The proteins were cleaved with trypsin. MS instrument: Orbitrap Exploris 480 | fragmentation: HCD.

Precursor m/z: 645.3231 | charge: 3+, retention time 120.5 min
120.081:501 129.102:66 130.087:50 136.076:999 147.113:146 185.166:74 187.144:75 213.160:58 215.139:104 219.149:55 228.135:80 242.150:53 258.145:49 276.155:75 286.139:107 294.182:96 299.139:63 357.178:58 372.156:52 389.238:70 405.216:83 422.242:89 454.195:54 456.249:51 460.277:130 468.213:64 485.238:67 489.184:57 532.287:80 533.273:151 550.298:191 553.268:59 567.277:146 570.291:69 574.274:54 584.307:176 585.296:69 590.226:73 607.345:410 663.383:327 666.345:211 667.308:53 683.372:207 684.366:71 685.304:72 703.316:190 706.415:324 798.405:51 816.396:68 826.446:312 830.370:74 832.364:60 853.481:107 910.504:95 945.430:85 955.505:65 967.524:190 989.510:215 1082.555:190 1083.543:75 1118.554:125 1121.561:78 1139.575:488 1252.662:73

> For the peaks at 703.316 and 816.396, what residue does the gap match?
The gap amounts to 113.080; the matching residue is leucine or isoleucine (L/I) at residue mass 113.084.

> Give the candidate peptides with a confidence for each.
ITTEEEIEYYIQQFK
Conf.: 99%
Other contenders: none found

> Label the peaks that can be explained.
120.08 Imm-F, 129.10 y1-H2O, 130.09 y1-NH3, 136.08 Imm-Y, 147.11 y1, 187.14 a2, 215.14 b2, 242.15 int(IQ), 294.18 y2, 405.22 y3-NH3, 422.24 y3, 489.18 int(TEEE), 532.29 y4-H2O, 533.27 y4-NH3, 550.30 y4, 574.27 b5, 663.38 y5, 685.30 b6-H2O, 703.32 b6, 816.40 b7, 826.45 y6, 989.51 y7, 1118.55 y8

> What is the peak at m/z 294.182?
The peak at m/z 294.182 is y2: the last 2 residues (FK), charge 1+.

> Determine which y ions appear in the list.
y1, y2, y3, y4, y5, y6, y7 and y8.

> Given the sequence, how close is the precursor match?
Calc. m/z 645.3192, error +6.1 ppm.